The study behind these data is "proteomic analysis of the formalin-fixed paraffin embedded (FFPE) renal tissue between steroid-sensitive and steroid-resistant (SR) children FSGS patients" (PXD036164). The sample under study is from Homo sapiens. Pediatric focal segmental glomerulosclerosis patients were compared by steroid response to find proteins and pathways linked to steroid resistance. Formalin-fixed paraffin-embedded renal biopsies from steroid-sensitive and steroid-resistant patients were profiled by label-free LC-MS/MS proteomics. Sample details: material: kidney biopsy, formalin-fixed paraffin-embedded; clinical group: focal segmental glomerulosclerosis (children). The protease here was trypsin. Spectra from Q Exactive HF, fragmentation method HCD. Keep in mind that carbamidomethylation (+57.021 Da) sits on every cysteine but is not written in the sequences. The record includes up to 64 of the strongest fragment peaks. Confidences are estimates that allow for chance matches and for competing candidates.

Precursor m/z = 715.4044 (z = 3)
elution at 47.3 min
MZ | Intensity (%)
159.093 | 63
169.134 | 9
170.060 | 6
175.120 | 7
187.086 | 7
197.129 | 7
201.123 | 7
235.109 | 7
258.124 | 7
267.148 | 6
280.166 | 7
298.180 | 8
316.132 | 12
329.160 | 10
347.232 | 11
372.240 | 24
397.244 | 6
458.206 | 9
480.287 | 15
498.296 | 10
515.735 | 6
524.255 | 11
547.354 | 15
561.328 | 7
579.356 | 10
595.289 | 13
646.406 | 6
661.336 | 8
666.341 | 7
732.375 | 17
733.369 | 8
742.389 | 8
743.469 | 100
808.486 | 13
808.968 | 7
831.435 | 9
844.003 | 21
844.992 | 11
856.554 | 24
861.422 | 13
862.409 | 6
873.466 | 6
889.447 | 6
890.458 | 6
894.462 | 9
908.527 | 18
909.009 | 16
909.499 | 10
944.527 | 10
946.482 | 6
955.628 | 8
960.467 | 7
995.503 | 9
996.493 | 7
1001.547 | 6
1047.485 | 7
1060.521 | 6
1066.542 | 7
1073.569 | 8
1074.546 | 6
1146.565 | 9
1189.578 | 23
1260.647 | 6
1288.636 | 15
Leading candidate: AAWEAGK(me2)FGNEVIPVTVTVK
Reliability: 0.85
Molecular formula: C100H158N24O28
Theoretical neutral mass: 2143.1677 Da
Error: +11.0 ppm
Taxon: Homo sapiens
Neutral mass: 2143.191 Da
Residues the ladder does not order: G6-K7, T16-V17, T18-K20
Peak labels: y7 = 743.469, Imm-W = 159.093, y7++ = 372.240, y8 = 856.554, b11 = 1189.578, y16++ = 844.003, y17++ = 908.527, y5 = 547.354, b12 = 1288.636, b11++ = 595.289, y15++ = 808.486, int. WE = 316.132, y3 = 347.232, b3 = 329.160, int. PVTVT = 498.296, int. PV-CO = 169.134, b4 = 458.206, b7 = 742.389, int. PVT = 298.180, y9 = 955.628, int. PVT-H2O = 280.166, int. PV = 197.129, int. VT = 201.123, int. AW = 258.124, b9 = 946.482, y18++ = 1001.547, y6 = 646.406, b17-H2O++ = 890.458, b8 = 889.447, a12 = 1260.647, int. PVTV = 397.244, b10 = 1060.521